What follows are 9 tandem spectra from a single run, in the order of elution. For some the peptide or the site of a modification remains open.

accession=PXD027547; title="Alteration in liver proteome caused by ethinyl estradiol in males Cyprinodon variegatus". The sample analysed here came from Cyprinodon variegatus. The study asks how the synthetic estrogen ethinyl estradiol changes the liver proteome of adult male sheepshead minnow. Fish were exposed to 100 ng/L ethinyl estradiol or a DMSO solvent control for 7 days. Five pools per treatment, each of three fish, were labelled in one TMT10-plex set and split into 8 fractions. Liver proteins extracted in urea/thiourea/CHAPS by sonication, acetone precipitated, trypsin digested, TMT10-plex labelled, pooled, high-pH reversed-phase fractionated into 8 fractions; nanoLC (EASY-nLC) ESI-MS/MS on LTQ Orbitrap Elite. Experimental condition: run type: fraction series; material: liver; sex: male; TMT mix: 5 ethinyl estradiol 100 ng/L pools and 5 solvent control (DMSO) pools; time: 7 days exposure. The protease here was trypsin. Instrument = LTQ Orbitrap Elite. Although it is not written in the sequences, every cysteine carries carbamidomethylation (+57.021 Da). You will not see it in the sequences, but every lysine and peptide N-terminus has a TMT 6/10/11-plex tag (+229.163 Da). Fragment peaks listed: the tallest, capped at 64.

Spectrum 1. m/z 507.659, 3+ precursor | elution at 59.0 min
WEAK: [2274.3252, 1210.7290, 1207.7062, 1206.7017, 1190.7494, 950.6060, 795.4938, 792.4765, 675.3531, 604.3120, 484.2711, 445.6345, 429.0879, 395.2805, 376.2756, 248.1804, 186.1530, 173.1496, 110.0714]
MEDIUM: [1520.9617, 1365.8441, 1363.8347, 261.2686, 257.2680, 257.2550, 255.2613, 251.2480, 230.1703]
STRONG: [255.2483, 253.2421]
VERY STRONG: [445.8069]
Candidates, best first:
  TSGEALKK (prob. 85%)
Theoretical neutral mass: 1519.9542 Da
Explained intensity: 11%
Bonds covered: 4 of 7
Annotation:
whole tag: 230.1703
y1: 376.2756
b4: 604.3120
b5: 675.3531
y7: 1190.7494
parent: 1520.9617

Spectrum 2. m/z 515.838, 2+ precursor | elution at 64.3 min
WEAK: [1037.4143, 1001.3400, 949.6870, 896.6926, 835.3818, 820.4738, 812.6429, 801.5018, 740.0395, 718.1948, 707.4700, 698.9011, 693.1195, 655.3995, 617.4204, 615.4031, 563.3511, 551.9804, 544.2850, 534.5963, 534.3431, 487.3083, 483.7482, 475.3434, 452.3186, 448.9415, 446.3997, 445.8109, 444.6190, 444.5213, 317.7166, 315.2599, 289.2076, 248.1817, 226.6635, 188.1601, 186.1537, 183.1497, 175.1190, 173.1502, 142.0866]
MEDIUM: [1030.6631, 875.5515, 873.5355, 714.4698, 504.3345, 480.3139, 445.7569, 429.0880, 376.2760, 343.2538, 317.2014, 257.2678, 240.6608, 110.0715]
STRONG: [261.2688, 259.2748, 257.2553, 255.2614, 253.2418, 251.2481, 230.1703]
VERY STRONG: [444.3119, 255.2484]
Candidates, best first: no peptide assigned

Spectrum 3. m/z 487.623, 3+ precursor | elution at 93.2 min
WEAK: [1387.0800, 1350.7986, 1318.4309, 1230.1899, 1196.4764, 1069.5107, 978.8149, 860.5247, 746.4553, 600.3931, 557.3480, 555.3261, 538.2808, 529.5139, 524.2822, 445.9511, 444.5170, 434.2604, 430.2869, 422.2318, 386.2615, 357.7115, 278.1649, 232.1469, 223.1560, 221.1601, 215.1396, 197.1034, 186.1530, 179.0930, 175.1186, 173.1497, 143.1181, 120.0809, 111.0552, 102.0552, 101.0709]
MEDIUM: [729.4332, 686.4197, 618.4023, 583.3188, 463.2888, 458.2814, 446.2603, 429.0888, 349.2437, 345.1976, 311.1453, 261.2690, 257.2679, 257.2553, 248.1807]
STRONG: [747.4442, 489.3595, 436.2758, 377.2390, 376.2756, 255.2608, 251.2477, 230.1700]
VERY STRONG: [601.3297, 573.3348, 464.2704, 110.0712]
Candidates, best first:
  FISHEEIK (prob. 65%)
  FSIHEEIK (prob. 20%)
The peaks leave doubt about the order of one residue pair.
Annotation (top candidate):
imm. E: 102.0552
imm. H: 110.0712
imm. F: 120.0809
whole tag: 230.1700
a1: 349.2437
b4 2+: 357.7115
y1: 376.2756
b1: 377.2390
b5 2+: 422.2318
y2: 489.3595
y3-H2O: 600.3931
y3: 618.4023
y4-H2O: 729.4332
y4: 747.4442

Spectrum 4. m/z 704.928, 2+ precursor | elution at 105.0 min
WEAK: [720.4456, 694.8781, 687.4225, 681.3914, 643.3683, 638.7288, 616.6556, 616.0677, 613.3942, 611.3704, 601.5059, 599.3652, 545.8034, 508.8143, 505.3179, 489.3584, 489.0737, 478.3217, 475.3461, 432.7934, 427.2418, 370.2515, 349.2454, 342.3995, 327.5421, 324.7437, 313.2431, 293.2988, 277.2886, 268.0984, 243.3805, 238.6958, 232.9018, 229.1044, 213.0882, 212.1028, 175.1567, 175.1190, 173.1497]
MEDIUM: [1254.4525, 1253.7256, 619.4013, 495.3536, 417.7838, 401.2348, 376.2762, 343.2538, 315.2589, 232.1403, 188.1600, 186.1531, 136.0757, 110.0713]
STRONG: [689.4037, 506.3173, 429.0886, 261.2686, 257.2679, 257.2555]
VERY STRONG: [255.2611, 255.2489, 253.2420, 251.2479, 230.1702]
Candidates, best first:
  LYLTPSEK (prob. 70%)
Annotation:
imm. Y: 136.0757
whole tag: 230.1702
a1: 315.2589
b1: 343.2538
y1: 376.2762
a2: 478.3217
y2: 505.3179
b2: 506.3173
b3: 619.4013
y4: 689.4037
b4: 720.4456

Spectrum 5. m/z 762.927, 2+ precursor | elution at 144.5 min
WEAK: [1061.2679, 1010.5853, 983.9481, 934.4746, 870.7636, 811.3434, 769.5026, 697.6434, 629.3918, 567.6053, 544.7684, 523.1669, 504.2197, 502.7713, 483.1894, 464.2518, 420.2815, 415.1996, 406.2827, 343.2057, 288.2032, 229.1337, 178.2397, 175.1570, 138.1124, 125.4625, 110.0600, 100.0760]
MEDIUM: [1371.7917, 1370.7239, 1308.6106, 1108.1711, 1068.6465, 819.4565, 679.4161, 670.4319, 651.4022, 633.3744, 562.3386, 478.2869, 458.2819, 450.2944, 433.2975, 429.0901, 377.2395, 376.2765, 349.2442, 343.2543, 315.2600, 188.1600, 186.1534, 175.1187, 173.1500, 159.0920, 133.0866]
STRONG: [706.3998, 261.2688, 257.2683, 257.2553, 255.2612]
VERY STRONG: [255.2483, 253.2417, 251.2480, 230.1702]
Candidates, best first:
  FTLDWAEGK (prob. 98%)
Theoretical neutral mass: 1523.8390 Da
Explained intensity: 25%
Bonds covered: 8 of 8
Annotation:
imm. W: 159.0920
whole tag: 230.1702
a1: 349.2442
y1: 376.2765
b1: 377.2395
y2: 433.2975
a2: 450.2944
b2: 478.2869
y3: 562.3386
y4: 633.3744
b4: 706.3998
y5: 819.4565
y6: 934.4746

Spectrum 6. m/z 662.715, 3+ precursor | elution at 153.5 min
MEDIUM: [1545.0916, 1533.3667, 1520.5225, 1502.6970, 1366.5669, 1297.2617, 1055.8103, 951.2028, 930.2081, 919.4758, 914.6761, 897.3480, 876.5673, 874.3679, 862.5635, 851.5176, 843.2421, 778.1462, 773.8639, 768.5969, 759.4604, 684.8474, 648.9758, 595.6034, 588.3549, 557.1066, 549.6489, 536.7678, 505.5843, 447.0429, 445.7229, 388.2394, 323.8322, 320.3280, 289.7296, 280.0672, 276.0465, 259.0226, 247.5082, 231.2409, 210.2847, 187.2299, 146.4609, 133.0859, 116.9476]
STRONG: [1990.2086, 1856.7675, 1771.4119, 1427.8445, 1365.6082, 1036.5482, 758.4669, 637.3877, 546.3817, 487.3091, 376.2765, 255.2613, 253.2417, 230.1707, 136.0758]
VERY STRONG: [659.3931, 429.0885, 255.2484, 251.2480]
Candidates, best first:
  GTVTAVYDVTLNFK (prob. 98%)
Theoretical neutral mass: 1985.1239 Da
Explained intensity: 30%
Bonds covered: 9 of 13
Annotation:
imm. Y: 136.0758
whole tag: 230.1707
y1: 376.2765
b2: 388.2394
b3: 487.3091
b4: 588.3549
y3: 637.3877
b5: 659.3931
b6: 758.4669
y5: 851.5176
b8: 1036.5482

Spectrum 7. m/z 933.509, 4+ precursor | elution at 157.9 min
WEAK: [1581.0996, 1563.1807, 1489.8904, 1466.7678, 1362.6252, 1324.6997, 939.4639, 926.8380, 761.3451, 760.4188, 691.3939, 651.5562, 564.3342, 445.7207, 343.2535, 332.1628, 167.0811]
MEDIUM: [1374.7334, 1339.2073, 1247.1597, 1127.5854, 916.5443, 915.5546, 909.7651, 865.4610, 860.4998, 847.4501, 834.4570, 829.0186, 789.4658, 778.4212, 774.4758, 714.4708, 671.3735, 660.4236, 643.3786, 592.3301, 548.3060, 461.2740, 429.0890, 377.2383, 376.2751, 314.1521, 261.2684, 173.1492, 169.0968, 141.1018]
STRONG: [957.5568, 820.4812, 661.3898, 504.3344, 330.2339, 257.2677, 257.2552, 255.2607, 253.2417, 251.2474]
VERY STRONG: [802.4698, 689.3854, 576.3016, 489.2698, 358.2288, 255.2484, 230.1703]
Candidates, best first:
  FSGAVSSLSELGPGTSFRPVLGDPSVPAEGVQK (prob. 90%)
Theoretical neutral mass: 3729.9983 Da
Explained intensity: 17%
Bonds covered: 10 of 32
Annotation:
whole tag: 230.1703
y1: 376.2751
b1: 377.2383
y2: 504.3344
a4: 564.3342
b4: 592.3301
y4: 660.4236
b5: 691.3939
b6-H2O: 760.4188
y5: 789.4658
b7-H2O: 847.4501
y6: 860.4998
b7: 865.4610
y7: 957.5568

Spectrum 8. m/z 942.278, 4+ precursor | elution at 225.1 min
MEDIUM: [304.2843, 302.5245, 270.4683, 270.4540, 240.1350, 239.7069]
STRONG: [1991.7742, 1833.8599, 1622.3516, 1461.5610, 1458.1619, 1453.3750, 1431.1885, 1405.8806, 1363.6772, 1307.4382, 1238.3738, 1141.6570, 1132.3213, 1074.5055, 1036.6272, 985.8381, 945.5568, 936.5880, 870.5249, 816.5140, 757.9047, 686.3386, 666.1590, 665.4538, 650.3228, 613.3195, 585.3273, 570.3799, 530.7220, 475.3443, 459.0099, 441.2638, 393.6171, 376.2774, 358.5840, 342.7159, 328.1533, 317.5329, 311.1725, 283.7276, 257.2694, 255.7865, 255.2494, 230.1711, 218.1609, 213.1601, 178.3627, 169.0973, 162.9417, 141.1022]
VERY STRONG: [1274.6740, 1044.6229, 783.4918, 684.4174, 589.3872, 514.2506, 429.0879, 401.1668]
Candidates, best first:
  VLQNVSTSTDPAAAVPTSDLVLEAIVENLNVK (prob. 90%)
Theoretical neutral mass: 3765.0817 Da
Explained intensity: 43%
Bonds covered: 11 of 31
Annotation:
whole tag: 230.1711
internal-PAA: 240.1350
internal-PAAA: 311.1725
y1: 376.2774
internal-STDP: 401.1668
y2: 475.3443
internal-PTSDL: 514.2506
b3: 570.3799
y3: 589.3872
internal-PTSDLV: 613.3195
b4: 684.4174
b5: 783.4918
y5: 816.5140
b6: 870.5249
y6: 945.5568
y7: 1044.6229
b10: 1274.6740

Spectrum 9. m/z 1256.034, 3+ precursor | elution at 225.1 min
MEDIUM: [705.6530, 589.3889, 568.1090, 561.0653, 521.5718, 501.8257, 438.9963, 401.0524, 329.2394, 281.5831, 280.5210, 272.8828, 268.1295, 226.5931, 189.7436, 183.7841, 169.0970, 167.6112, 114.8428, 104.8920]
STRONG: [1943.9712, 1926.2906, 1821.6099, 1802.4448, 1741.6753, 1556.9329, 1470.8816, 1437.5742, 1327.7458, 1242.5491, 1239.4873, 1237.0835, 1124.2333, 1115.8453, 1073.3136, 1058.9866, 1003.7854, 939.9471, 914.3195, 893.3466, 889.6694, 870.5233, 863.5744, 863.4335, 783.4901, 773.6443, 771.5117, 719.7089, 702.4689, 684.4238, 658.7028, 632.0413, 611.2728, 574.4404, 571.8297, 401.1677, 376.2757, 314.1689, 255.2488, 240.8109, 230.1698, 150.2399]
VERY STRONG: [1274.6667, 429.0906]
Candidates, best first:
  VLQNVSTSTDPAAAVPTSDLVLEAIVENLNVK (prob. 90%)
Theoretical neutral mass: 3765.0817 Da
Explained intensity: 27%
Bonds covered: 9 of 31
Annotation:
whole tag: 230.1698
internal-LEA: 314.1689
b1: 329.2394
y1: 376.2757
internal-STDP: 401.1677
y3: 589.3889
b4: 684.4238
y4: 702.4689
b5: 783.4901
b6: 870.5233
b10: 1274.6667
y11: 1470.8816